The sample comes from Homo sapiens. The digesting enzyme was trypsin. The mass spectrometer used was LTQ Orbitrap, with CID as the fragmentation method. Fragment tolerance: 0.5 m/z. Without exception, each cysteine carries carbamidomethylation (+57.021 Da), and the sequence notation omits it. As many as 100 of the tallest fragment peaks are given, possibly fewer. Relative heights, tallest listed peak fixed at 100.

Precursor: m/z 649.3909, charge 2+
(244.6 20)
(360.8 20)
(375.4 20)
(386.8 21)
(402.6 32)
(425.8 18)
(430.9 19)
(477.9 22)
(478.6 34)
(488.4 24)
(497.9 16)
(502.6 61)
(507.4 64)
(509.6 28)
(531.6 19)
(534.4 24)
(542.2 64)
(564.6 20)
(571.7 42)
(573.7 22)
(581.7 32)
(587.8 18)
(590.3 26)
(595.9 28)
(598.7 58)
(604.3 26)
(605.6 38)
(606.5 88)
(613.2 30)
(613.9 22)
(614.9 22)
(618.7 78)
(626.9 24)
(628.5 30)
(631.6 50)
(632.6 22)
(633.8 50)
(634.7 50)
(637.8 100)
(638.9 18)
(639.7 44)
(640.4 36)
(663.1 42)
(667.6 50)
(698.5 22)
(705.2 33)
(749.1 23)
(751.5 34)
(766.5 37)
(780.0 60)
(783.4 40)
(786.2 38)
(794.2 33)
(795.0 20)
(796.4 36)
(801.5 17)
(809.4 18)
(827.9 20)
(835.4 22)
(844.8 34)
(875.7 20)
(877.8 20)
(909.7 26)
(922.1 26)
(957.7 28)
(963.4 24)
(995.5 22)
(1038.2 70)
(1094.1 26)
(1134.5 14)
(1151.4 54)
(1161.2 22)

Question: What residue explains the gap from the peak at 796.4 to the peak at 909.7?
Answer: It works out to 113.3, which fits leucine or isoleucine (L/I) (residue mass 113.1).

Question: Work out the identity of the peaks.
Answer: y5 = 631.6 | y7 = 844.8 | y8 = 957.7 | y10^2 = 571.7 | b6 = 667.6 | b7 = 796.4 | b8 = 909.7 | p-18^2 = 640.4 | y5 iso1 = 632.6

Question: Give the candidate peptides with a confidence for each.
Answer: [+43.0058]-IALLNVELELK
Confidence: 90%

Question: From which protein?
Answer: T-complex protein 1 subunit eta (CCT7, Q99832), residues 237 to 247.